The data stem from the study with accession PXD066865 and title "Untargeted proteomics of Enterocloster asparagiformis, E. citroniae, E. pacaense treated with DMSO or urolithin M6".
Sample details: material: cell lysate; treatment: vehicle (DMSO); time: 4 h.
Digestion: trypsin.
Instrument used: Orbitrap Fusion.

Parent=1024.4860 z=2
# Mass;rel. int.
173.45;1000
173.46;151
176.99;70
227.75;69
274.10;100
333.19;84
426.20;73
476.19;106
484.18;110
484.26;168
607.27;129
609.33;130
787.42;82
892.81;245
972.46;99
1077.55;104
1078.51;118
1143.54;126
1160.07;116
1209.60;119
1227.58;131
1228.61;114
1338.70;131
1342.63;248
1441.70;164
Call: TGDLGYVDEDNFLYITGR (fairly confident, 90%)
Mods: none
Calculated monoisotopic mass: 2046.9535 Da
Explained intensity: 30%
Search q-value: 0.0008
Neutral mass: 2046.957 Da
Fragment ions:
274.10,b3
333.19,y3
426.20,b5-H2O
607.27,b6
609.33,y5
1209.60,y10-H2O
1227.58,y10
1342.63,y11
1441.70,y12